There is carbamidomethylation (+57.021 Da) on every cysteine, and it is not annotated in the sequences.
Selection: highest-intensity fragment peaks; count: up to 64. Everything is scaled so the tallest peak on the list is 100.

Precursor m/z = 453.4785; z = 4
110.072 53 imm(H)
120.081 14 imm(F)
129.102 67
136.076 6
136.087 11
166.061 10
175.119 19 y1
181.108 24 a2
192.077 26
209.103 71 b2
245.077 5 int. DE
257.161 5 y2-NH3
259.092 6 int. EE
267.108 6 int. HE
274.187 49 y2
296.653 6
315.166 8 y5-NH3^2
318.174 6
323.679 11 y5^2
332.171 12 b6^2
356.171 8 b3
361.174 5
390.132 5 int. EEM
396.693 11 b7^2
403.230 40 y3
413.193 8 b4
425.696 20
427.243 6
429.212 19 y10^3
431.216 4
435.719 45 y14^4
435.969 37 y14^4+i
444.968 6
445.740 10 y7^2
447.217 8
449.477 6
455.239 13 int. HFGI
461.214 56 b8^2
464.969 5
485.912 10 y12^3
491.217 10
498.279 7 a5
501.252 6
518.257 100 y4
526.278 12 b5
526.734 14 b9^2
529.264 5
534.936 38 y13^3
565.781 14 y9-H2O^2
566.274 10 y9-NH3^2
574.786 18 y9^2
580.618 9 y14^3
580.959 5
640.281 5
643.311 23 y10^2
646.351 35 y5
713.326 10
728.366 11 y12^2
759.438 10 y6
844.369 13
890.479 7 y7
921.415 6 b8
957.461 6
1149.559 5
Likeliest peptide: AHFGIHEEMLKDEVR
Estimated probability: 0.99
Other possibilities: none
Modifications: none
Molecular formula: C79H123N23O24S
Error: +0.9 ppm
Matched intensity: 77%
Bond coverage: 14 of 14
Measured neutral mass: 1809.885 Da

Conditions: The sample analysed here came from Homo sapiens. Note that fragmentation was by HCD.